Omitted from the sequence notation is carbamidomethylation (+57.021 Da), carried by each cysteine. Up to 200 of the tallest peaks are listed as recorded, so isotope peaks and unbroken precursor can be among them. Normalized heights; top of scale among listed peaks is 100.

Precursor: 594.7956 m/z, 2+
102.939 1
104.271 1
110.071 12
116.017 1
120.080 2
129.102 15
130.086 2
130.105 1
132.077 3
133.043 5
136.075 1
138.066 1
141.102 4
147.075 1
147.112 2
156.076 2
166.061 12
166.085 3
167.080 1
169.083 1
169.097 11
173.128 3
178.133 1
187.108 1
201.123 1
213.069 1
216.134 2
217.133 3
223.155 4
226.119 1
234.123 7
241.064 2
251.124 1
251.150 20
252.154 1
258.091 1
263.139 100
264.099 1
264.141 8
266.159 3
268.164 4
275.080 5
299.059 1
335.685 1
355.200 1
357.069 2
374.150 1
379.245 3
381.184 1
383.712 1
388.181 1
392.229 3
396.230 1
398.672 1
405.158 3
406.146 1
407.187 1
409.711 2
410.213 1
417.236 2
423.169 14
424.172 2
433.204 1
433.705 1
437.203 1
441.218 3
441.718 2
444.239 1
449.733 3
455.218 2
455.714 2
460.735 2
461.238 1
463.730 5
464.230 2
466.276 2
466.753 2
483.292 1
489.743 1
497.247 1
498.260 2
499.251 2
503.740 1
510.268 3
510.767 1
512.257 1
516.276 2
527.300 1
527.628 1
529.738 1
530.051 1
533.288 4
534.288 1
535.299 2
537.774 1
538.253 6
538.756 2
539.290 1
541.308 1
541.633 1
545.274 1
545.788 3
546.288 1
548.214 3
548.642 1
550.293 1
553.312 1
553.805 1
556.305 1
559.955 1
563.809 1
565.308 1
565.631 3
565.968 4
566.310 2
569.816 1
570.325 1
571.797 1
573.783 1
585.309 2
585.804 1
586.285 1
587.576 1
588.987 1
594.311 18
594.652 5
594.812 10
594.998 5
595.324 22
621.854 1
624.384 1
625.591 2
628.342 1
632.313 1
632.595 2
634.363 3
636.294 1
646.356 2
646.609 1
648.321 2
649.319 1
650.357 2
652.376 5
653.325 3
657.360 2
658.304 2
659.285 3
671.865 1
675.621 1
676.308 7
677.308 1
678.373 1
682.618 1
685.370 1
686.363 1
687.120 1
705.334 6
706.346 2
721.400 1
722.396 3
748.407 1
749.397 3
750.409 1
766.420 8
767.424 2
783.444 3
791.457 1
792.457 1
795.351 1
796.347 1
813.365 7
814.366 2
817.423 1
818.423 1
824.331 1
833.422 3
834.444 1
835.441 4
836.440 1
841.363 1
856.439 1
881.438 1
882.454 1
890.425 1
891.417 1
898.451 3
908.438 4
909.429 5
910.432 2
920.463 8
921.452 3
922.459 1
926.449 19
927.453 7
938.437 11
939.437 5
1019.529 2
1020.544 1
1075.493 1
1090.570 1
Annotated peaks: imm. H 110.071, imm. F 120.080, imm. C(cam) 133.043, y(1) 166.085, internal-SV-H2O 169.097, internal-SV 187.108, internal-KS 216.134, a(2) 223.155, b(2) 251.150, b(2) M+1 252.154, internal-CP 258.091, y(2) 263.139, y(2) M+1 264.141, internal-HK 266.159, internal-NC 275.080, internal-VNC 374.150, b(3) 379.245, b(7)²⁺ 383.712, internal-SSVN 388.181, y(3)-H2O 405.158, y(3) 423.169, y(3) M+1 424.172, b(8)-NH3²⁺ 455.218, b(8)²⁺ 463.730, b(8)²⁺ M+1 464.230, b(4) 466.276, b(9)-NH3²⁺ 503.740, b(9)²⁺ 512.257, y(9)-NH3²⁺ 529.738, b(5)-H2O 535.299, y(9)²⁺ 538.253, y(9)²⁺ M+1 538.756, b(5) 553.312, prec-NH3²⁺ 586.285, a(6) 624.384, b(6)-H2O 634.363, b(6) 652.376, b(7)-H2O 748.407, b(7)-NH3 749.397, b(7) 766.420, b(7) M+1 767.424, a(8) 898.451, b(8)-H2O 908.438, b(8)-NH3 909.429, b(8)-NH3 M+1 910.432, b(8) 926.449, b(8) M+1 927.453, y(8) 938.437, y(8) M+1 939.437, y(9) 1075.493
Shortlist:
* IHKSSVNCPF (0.99)
Elemental formula: C52H81N15O15S | Theoretical neutral mass: 1187.5757 Da | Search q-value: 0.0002 | Protein's organism: Homo sapiens | Measured neutral mass: 1187.577 Da

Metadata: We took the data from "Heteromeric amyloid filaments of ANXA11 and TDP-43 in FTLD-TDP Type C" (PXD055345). Organism of origin: Homo sapiens. Sample conditions: material: prefrontal cortex, sarkosyl-insoluble filament extract; clinical group: FTLD-TDP type C; extract: sarkosyl-insoluble, chymotrypsin digest; fraction: 4. Proteolysis: chymotrypsin. Note that the data were acquired on Q Exactive Plus with HCD fragmentation.